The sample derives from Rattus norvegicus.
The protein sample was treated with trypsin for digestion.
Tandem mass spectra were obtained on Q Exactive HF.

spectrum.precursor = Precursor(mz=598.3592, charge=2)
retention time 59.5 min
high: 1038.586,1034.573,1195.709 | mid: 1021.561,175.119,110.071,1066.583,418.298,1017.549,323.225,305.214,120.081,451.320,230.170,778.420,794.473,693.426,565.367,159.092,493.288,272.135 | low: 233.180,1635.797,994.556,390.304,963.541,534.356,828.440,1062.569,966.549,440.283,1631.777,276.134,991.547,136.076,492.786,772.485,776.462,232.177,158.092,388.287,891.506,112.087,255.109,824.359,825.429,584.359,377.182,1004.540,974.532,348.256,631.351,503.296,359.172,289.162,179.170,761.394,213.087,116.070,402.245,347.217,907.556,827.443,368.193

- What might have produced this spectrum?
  {"[TMTpro]-IFQTLNR": "firm, 99%"}

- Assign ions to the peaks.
  Imm-R-17 at 112.087, Imm-F at 120.081, y(1)-17 at 158.092, y(1) at 175.119, y(2)-17 at 272.135, y(2) at 289.162, cleaved tag at 305.214, a(1) at 390.304, y(3) at 402.245, b(1) at 418.298, y(4) at 503.296, b(2) at 565.367, y(5) at 631.351, b(3) at 693.426, y(6)-17 at 761.394, b(4)-18 at 776.462, y(6) at 778.420, b(4) at 794.473, b(5) at 907.556, parent at 1195.709

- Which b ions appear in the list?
  b1, b2, b3, b4 and b5.

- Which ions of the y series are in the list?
  y1, y2, y3, y4, y5 and y6.